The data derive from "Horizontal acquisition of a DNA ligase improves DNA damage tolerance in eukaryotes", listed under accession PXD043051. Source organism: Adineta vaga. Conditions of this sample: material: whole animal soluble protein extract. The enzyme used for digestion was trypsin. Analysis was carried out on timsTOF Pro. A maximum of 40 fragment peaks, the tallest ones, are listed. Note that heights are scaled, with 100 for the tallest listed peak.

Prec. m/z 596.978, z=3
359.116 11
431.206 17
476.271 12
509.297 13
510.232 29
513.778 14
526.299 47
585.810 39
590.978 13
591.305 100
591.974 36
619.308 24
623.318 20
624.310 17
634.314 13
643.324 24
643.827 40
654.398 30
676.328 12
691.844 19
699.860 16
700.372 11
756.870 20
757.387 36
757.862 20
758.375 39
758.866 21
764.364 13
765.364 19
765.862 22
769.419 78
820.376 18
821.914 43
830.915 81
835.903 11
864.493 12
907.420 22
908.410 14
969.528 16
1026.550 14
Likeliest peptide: KFDLDGSGSIDKHELK (99%)
Mods: none | Calculated mass: 1787.9054 Da | Bonds covered: 14 of 15
Fragment ions:
476.27 → y8-18^2+
510.23 → int DKHE
513.78 → y9^2+
526.30 → y4
585.81 → y11^2+
590.98 → prec-18^3+
591.31 → prec-17^3+
619.31 → b5
623.32 → b12-18^2+
634.31 → y12-18^2+
643.32 → y12^2+
654.40 → y5
676.33 → b6
691.84 → b13-18^2+
699.86 → y13^2+
757.39 → y14^2+
765.36 → b14^2+
765.86 → b14^2+ M+1
769.42 → y6
820.38 → b8
821.91 → b15^2+
830.92 → y15^2+
864.49 → y7-18
907.42 → b9
969.53 → y8
1026.55 → y9